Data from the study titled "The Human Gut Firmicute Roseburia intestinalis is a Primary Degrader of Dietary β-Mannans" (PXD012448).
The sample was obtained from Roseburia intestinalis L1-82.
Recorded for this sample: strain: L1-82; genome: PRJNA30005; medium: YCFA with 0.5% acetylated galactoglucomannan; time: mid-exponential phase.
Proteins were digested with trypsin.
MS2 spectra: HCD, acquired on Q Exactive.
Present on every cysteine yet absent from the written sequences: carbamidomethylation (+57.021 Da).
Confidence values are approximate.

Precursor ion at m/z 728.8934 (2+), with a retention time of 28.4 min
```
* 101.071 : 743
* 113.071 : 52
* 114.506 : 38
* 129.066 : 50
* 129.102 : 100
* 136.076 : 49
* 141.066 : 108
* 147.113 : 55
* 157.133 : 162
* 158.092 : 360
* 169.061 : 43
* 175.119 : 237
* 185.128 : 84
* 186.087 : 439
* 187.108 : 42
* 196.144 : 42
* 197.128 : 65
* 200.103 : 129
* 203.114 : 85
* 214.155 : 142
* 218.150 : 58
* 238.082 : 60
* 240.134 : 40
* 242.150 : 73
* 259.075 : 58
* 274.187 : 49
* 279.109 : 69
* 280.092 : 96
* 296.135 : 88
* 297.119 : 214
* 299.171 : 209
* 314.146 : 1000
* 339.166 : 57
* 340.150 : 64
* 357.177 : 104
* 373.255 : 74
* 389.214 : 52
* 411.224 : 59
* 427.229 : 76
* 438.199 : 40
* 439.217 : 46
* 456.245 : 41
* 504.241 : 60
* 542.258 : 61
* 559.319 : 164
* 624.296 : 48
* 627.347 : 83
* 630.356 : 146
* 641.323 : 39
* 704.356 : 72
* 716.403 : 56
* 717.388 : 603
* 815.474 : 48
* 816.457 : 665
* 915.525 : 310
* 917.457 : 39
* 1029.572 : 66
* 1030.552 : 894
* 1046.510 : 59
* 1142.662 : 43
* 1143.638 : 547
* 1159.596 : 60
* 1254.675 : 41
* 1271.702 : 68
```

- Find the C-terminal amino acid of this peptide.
  Arginine (R).

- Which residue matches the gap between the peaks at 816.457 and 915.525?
  Between the peaks lies a gap of 99.068, matching valine (V), for which the residue mass is 99.068.

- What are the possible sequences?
  1. NAQIDVVSAGQ(+0.98)VVR 95%

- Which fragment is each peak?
  101.071 -> Q immonium, 129.066 -> int. AG, 158.092 -> a2, 169.061 -> b2-NH3, 175.119 -> y1, 186.087 -> b2, 187.108 -> int. VS, 200.103 -> int. AQ, 214.155 -> int. QI-CO, 242.150 -> int. QI, 274.187 -> y2, 296.135 -> b3-H2O, 297.119 -> b3-NH3, 314.146 -> b3, 357.177 -> int. QID, 373.255 -> y3, 427.229 -> b4, 456.245 -> int. QIDV, 542.258 -> b5, 559.319 -> y5, 624.296 -> b6-NH3, 627.347 -> y12-H2O 2+, 630.356 -> y6, 641.323 -> b6, 717.388 -> y7, 816.457 -> y8, 915.525 -> y9, 1030.552 -> y10, 1143.638 -> y11, 1254.675 -> y12-NH3, 1271.702 -> y12

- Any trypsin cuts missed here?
  Missed cleavages: none.